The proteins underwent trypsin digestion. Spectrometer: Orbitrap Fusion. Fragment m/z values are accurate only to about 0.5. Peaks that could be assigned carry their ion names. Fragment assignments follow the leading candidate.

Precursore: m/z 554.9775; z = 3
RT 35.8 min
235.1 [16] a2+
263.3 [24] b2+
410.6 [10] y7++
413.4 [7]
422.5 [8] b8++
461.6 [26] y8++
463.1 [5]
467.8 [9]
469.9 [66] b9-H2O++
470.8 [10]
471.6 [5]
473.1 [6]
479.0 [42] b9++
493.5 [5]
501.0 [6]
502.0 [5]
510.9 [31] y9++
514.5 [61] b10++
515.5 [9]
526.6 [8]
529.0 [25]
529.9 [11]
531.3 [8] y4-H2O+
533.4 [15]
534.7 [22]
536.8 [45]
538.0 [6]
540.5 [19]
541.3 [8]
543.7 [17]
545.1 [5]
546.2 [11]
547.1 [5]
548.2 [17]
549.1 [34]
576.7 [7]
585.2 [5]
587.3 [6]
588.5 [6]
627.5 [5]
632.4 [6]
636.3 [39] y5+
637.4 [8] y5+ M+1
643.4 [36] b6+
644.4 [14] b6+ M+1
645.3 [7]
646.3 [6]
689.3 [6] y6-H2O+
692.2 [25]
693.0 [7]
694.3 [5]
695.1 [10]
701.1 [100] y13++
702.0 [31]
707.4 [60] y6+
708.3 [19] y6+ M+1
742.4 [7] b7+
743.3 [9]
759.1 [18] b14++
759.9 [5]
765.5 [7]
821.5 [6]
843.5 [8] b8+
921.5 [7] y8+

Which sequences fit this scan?
VYPIGIVTLASC(cam)IEK (confidence 99%)

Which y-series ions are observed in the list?
y5, y6, y7, y8, y9 and y13.

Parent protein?
B12-binding domain-containing radical SAM protein (B2M23_05570, A0AAC9QSV6), residues 20 to 34; number of other genes with the same peptide: 2.